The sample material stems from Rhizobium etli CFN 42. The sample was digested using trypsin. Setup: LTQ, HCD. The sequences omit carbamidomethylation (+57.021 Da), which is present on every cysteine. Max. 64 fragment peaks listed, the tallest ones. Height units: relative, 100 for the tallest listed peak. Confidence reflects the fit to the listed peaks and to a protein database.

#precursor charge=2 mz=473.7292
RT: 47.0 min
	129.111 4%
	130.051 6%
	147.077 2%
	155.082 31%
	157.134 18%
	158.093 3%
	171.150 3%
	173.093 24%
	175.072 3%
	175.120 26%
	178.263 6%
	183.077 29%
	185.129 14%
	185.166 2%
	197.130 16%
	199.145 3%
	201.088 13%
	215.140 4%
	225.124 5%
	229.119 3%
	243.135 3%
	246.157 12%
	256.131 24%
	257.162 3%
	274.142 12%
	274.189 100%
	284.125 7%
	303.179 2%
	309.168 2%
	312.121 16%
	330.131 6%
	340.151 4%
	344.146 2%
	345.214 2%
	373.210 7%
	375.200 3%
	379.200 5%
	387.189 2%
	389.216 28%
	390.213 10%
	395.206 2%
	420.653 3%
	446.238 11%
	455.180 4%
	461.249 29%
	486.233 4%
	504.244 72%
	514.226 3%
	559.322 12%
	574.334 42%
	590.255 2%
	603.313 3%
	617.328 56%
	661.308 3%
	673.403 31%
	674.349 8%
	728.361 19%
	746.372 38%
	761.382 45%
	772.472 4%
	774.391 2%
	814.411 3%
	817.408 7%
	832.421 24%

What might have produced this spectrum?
{"EAELDDVR": "99%"}

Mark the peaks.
[(274.189, "y2"), (504.244, "y4"), (617.328, "y5"), (746.372, "y6"), (183.077, "b2-H2O"), (389.216, "y3"), (175.120, "y1"), (173.093, "a2"), (728.361, "y6-H2O"), (312.121, "b3-H2O"), (201.088, "b2"), (817.408, "y7"), (330.131, "b3"), (225.124, "int EL-H2O"), (215.140, "int EL-CO"), (486.233, "y4-H2O"), (158.093, "y1-NH3"), (243.135, "int EL"), (229.119, "int LD"), (257.162, "y2-NH3"), (344.146, "int LDD"), (309.168, "y5(2+)")]

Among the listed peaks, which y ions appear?
y1, y2, y3, y4, y5, y6 and y7.